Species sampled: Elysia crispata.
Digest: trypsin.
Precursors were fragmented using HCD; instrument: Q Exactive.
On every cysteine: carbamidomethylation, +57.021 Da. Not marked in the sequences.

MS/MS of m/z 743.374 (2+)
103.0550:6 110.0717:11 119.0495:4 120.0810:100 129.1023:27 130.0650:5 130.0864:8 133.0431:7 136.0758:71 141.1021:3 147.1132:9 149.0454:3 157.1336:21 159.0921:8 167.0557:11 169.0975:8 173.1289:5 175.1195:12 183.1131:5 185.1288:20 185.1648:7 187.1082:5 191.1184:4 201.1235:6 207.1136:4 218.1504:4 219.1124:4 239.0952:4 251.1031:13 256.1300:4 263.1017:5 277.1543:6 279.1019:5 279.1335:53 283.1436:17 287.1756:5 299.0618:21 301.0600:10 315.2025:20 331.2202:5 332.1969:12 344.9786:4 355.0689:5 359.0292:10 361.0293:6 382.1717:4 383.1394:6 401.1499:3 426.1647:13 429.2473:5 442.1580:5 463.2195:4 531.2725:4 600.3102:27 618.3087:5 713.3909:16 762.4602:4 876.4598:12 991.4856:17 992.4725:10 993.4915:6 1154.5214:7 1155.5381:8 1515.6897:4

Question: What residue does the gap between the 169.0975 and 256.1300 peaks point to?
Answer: Taking the difference yields 87.0325, in agreement with serine (S), residue mass 87.0320.

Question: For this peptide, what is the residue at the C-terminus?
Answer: That is lysine (K).

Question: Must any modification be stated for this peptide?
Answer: No, nothing to report.

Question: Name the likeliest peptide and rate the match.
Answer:
1) APSLSGSLYWNYK	probable

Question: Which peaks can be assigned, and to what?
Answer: 129.1023 (y1-18) | 130.0864 (y1-17) | 136.0758 (Y immonium) | 141.1021 (a2) | 147.1132 (y1) | 159.0921 (W immonium) | 169.0975 (b2) | 256.1300 (b3) | 600.3102 (b7) | 713.3909 (b8) | 876.4598 (b9)

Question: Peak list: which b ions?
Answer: b2, b3, b7, b8 and b9.

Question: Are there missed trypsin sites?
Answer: No.